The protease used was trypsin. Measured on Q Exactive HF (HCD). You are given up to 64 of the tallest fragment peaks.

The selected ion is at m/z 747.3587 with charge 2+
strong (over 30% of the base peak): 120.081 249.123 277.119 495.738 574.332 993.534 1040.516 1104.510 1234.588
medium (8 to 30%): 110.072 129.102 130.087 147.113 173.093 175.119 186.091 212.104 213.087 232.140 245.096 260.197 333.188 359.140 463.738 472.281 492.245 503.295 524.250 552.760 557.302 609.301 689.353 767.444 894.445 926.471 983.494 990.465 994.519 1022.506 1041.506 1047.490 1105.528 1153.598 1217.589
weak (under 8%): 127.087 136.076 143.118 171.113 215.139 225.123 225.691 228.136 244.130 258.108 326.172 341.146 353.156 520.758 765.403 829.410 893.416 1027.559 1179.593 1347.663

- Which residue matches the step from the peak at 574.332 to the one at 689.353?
  Spacing 115.021 -> aspartate (D), residue mass 115.027.

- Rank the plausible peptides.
    FEIGGPM(+15.99)GDAGLTGR 99%

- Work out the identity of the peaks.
  120.08 = imm F | 143.12 = int. IG-CO | 171.11 = int. IG | 175.12 = y1 | 212.10 = int. GGP | 215.14 = int. LT | 228.14 = int. IGG | 232.14 = y2 | 245.10 = int. PM(+15.99) | 249.12 = a2 | 277.12 = b2 | 333.19 = y3 | 359.14 = int. GGPM(+15.99) | 463.74 = y10-CH4SO++ | 495.74 = y10++ | 503.30 = y5 | 520.76 = y12-CH4SO++ | 524.25 = y11++ | 552.76 = y12++ | 557.30 = y6-NH3 | 574.33 = y6 | 609.30 = y13++ | 689.35 = y7 | 893.42 = y9 | 926.47 = y10-CH4SO | 983.49 = y11-CH4SO | 990.47 = y10 | 1040.52 = y12-CH4SO | 1047.49 = y11 | 1104.51 = y12 | 1153.60 = y13-CH4SO | 1217.59 = y13